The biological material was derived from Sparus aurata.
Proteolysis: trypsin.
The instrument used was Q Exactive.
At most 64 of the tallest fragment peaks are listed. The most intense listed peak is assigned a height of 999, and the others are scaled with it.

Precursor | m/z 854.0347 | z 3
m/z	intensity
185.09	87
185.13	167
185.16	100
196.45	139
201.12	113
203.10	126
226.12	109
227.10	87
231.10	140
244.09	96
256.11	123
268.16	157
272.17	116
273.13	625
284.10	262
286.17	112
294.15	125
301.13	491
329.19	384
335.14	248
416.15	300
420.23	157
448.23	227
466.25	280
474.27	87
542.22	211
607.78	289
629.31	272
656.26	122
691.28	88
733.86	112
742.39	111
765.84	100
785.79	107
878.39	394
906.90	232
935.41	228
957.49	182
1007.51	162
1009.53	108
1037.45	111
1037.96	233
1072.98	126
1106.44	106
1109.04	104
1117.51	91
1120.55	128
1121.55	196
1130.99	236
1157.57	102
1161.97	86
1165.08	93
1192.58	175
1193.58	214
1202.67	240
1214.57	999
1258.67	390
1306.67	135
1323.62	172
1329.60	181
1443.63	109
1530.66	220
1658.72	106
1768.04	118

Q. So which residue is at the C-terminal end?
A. That is arginine (R).

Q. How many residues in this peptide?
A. 24 residues long.

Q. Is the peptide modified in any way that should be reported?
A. Yes, as follows: carbamidomethylation on C16.

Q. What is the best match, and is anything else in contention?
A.
1. NWDAGFGGPGASNDPC[Carbamidomethyl]SQIYHGPR (90%)

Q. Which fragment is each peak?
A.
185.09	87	none
185.13	167	none
185.16	100	none
196.45	139	none
201.12	113	none
203.10	126	none
226.12	109	internal PGA
227.10	87	none
231.10	140	none
244.09	96	internal DAG
256.11	123	none
268.16	157	none
272.17	116	y2
273.13	625	a2
284.10	262	b2-17
286.17	112	none
294.15	125	none
301.13	491	b2
329.19	384	y3
335.14	248	none
416.15	300	b3
420.23	157	none
448.23	227	none
466.25	280	y4
474.27	87	none
542.22	211	internal PGASND
607.78	289	y10^2+
629.31	272	y5
656.26	122	none
691.28	88	b6
733.86	112	none
742.39	111	y6
765.84	100	y13^2+
785.79	107	none
878.39	394	y16^2+
906.90	232	y17^2+
935.41	228	y18^2+
957.49	182	y8
1007.51	162	none
1009.53	108	none
1037.45	111	y20^2+
1037.96	233	y20^2+ isotope
1072.98	126	y21^2+
1106.44	106	none
1109.04	104	none
1117.51	91	y9
1120.55	128	none
1121.55	196	none
1130.99	236	none
1157.57	102	none
1161.97	86	none
1165.08	93	none
1192.58	175	none
1193.58	214	none
1202.67	240	none
1214.57	999	y10
1258.67	390	none
1306.67	135	none
1323.62	172	none
1329.60	181	y11
1443.63	109	y12
1530.66	220	y13
1658.72	106	y15
1768.04	118	none